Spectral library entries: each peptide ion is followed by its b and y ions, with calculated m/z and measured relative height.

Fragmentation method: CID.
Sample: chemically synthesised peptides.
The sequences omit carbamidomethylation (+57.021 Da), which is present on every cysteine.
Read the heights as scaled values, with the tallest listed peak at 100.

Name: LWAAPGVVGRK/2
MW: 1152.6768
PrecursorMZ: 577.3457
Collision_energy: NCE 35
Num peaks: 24
300.171 21 b2
303.214 1 y2
308.200 1 y6²⁺
356.727 10 y7²⁺
360.235 3 y3
371.208 32 b3
392.245 4 y8²⁺
427.764 13 y9²⁺
442.245 16 b4
459.304 6 y4
504.293 1 b10²⁺
520.804 14 y10²⁺
539.298 2 b5
558.372 2 y5
596.319 1 b6
615.394 4 y6
695.388 4 b7
712.446 100 y7
783.484 20 y8
794.456 2 b8
851.477 1 b9
854.521 40 y9
1007.578 6 b10
1040.600 1 y10

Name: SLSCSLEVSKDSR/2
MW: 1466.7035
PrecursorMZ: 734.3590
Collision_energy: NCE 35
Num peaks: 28
262.151 55 y2
288.155 2 b3
346.190 1 y6²⁺
377.178 8 y3
410.712 1 y7²⁺
448.186 1 b4
467.254 1 y8²⁺
505.273 7 y4
510.770 1 y9²⁺
535.218 1 b5
546.274 2 b10²⁺
590.785 11 y10²⁺
592.305 38 y5
634.301 64 y11²⁺
647.303 1 b12²⁺
648.302 1 b6
691.373 32 y6
777.345 4 b7
820.416 29 y7
876.413 4 b8
933.500 17 y8
963.445 1 b9
1020.532 20 y9
1091.540 2 b10
1180.563 6 y10
1206.567 100 b11
1267.595 12 y11
1293.599 3 b12

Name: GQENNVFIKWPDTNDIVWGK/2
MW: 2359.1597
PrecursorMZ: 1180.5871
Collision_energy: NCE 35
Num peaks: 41
390.214 14 y3
429.173 2 b4
489.282 10 y4
543.216 5 b5
572.785 1 y10²⁺
602.366 16 y5
642.284 8 b6
657.336 1 b11²⁺
665.825 1 y11²⁺
717.393 6 y6
765.373 1 b13²⁺
786.414 2 y13²⁺
789.353 5 b7
822.394 1 b14²⁺
831.436 3 y7
879.908 3 b15²⁺
902.437 23 b8
909.483 1 y15²⁺
932.484 34 y8
936.450 2 b16²⁺
1023.526 11 y17²⁺
1030.532 9 b9
1047.510 7 y9
1079.024 3 b18²⁺
1088.047 5 y18²⁺
1144.563 100 y10
1152.076 2 y19²⁺
1216.611 53 b10
1313.664 11 b11
1330.643 72 y11
1428.691 31 b12
1458.738 50 y12
1529.738 2 b13
1571.822 17 y13
1643.781 2 b14
1718.890 24 y14
1758.808 13 b15
1817.958 2 y15
1871.892 5 b16
1932.001 1 y16
1970.961 15 b17

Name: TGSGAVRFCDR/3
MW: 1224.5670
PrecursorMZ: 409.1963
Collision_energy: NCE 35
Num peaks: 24
145.577 1 y2²⁺
159.076 23 b2
175.119 5 y1
246.108 6 b3
290.146 3 y2
299.126 3 y4²⁺
303.130 2 b4
315.172 1 b7²⁺
374.167 3 b5
377.177 6 y5²⁺
388.706 17 b8²⁺
426.711 6 y6²⁺
450.177 1 y3
462.229 9 y7²⁺
468.721 3 b9²⁺
473.235 1 b6
490.740 34 y8²⁺
526.235 11 b10²⁺
534.256 100 y9²⁺
562.767 33 y10²⁺
597.245 2 y4
629.337 1 b7
753.346 1 y5
980.473 1 y8

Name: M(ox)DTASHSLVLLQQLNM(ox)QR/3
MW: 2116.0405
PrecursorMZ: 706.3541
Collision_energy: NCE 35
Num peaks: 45
263.070 2 b2
303.178 10 y2
330.126 1 b6²⁺
339.174 1 y5²⁺
364.117 1 b3
403.203 4 y6²⁺
430.184 10 b8²⁺
435.154 1 b4
450.213 17 y3
467.232 7 y7²⁺
479.719 10 b9²⁺
522.186 8 b5
523.774 10 y8²⁺
536.261 42 b10²⁺
564.256 69 y4
580.316 16 y9²⁺
592.803 54 b11²⁺
629.850 7 y10²⁺
656.832 47 b12²⁺
659.245 10 b6
677.340 44 y5
686.392 13 y11²⁺
720.861 52 b13²⁺
729.909 3 y12²⁺
746.277 4 b7
777.403 100 b14²⁺
798.438 1 y13²⁺
805.398 40 y6
834.425 28 b15²⁺
877.473 8 y15²⁺
907.942 42 b16²⁺
927.996 5 y16²⁺
933.457 34 y7
958.430 27 b9
971.972 36 b17²⁺
985.510 7 y17²⁺
1046.541 5 y8
1071.514 24 b10
1159.625 1 y9
1184.598 19 b11
1258.694 1 y10
1312.657 4 b12
1371.778 1 y11
1440.715 1 b13
1553.799 1 b14

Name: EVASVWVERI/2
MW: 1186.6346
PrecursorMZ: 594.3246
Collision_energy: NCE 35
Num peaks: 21
229.118 5 b2
288.203 10 y2
300.155 3 b3
387.187 3 b4
401.235 1 y6²⁺
417.246 25 y3
444.751 1 y7²⁺
480.269 4 y8²⁺
486.256 10 b5
516.314 36 y4
528.777 56 b9²⁺
529.803 1 y9²⁺
672.335 5 b6
702.393 100 y5
771.404 3 b7
801.462 16 y6
888.494 12 y7
900.446 3 b8
959.531 16 y8
1056.547 1 b9
1058.599 1 y9

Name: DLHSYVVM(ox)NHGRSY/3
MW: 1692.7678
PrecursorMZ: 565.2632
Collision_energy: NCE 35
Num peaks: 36
182.081 1 y1
213.111 1 y3²⁺
227.108 1 b4²⁺
229.118 1 b2
269.113 1 y2
310.151 5 y5²⁺
366.177 23 b3
367.172 8 y6²⁺
407.708 1 b7²⁺
425.214 3 y3
440.690 8 y7²⁺
453.209 7 b4
481.226 1 b8²⁺
482.236 24 y4
538.247 38 b9²⁺
539.759 13 y9²⁺
606.777 3 b10²⁺
616.273 2 b5
619.295 9 y5
621.290 23 y10²⁺
635.288 1 b11²⁺
664.806 100 y11²⁺
713.338 1 b12²⁺
715.341 8 b6
733.336 53 y12²⁺
733.338 53 y6
756.854 1 b13²⁺
814.409 6 b7
880.373 5 y7
961.445 2 b8
979.441 3 y8
1075.488 1 b9
1078.510 1 y9
1241.573 1 y10
1269.568 1 b11
1328.605 1 y11

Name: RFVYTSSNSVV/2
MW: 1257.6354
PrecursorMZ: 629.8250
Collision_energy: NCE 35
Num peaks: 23
217.155 4 y2
304.177 5 b2
304.187 5 y3
334.182 1 b5²⁺
403.245 23 b3
418.230 1 y4
421.214 1 b7²⁺
478.235 8 b8²⁺
505.262 6 y5
521.751 41 b9²⁺
566.309 26 b4
571.285 100 b10²⁺
592.294 11 y6
667.356 16 b5
693.341 14 y7
754.388 7 b6
841.420 6 b7
856.405 14 y8
955.463 17 b8
955.473 17 y9
1042.495 27 b9
1102.542 1 y10
1141.564 8 b10

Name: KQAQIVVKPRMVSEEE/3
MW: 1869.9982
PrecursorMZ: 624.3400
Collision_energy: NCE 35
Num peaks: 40
257.161 1 b2
277.103 3 y2
285.174 1 b5²⁺
328.198 2 b3
334.708 2 b6²⁺
384.242 1 b7²⁺
406.146 1 y3
440.197 1 y7²⁺
448.290 1 b8²⁺
456.257 2 b4
488.724 3 y8²⁺
493.178 6 y4
552.771 9 y9²⁺
569.341 28 b5
574.867 6 b10²⁺
592.246 4 y5
602.306 10 y10²⁺
640.387 2 b11²⁺
668.409 8 b6
689.921 15 b12²⁺
708.382 3 y12²⁺
723.287 1 y6
733.437 10 b13²⁺
767.477 19 b7
772.411 4 y13²⁺
797.958 57 b14²⁺
807.930 36 y14²⁺
862.480 100 b15²⁺
871.959 89 y15²⁺
879.388 1 y7
895.572 3 b8
976.440 30 y8
992.625 1 b9
1104.535 4 y9
1148.726 1 b10
1203.604 4 y10
1279.767 1 b11
1302.672 1 y11
1378.835 1 b12
1415.756 1 y12

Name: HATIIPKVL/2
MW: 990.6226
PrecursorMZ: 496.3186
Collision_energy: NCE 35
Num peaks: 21
209.103 68 b2
212.121 1 b4²⁺
231.170 24 y2
285.205 1 y5²⁺
310.151 14 b3
317.190 2 b6²⁺
359.265 5 y3
381.237 8 b7²⁺
392.271 1 y7²⁺
423.235 19 b4
427.789 1 y8²⁺
430.771 80 b8²⁺
456.318 72 y4
536.319 100 b5
569.402 17 y5
633.372 6 b6
682.486 19 y6
761.467 34 b7
783.534 69 y7
854.571 15 y8
860.535 4 b8

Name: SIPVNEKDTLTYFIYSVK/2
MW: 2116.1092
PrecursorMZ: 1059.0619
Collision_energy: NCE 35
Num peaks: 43
333.213 1 y3
397.245 1 b4
492.753 1 b9²⁺
496.277 2 y4
511.287 1 b5
549.295 1 b10²⁺
567.316 1 y9²⁺
609.361 1 y5
640.330 1 b6
675.353 1 y11²⁺
681.351 1 b12²⁺
739.401 1 y12²⁺
754.885 1 b13²⁺
756.429 3 y6
768.425 1 b7
811.427 1 b14²⁺
860.943 5 y14²⁺
883.452 2 b8
892.959 1 b15²⁺
910.477 1 y15²⁺
919.492 3 y7
936.475 1 b16²⁺
959.004 100 y16²⁺
984.500 1 b9
986.009 1 b17²⁺
1015.546 2 y17²⁺
1020.540 5 y8
1097.584 1 b10
1133.624 2 y9
1198.631 1 b11
1234.672 4 y10
1349.699 7 y11
1361.695 1 b12
1477.794 4 y12
1508.763 1 b13
1606.836 1 y13
1621.847 1 b14
1720.879 2 y14
1784.911 1 b15
1819.948 1 y15
1871.943 1 b16
1917.000 1 y16
1971.011 1 b17

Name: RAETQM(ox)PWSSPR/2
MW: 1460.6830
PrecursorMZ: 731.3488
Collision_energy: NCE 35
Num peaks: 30
228.146 16 b2
272.172 60 y2
357.188 100 b3
359.204 34 y3
365.188 3 y6²⁺
367.169 8 b6²⁺
438.705 4 y7²⁺
446.236 13 y4
458.236 18 b4
508.735 7 b8²⁺
552.251 6 b9²⁺
553.258 9 y9²⁺
586.294 53 b5
595.767 4 b10²⁺
617.780 22 y10²⁺
632.315 20 y5
644.293 33 b11²⁺
653.298 29 y11²⁺
729.368 1 y6
733.330 7 b6
830.383 14 b7
876.403 23 y7
1004.462 10 y8
1016.462 36 b8
1103.494 39 b9
1105.510 78 y9
1190.526 85 b10
1234.552 14 y10
1287.579 17 b11
1305.589 43 y11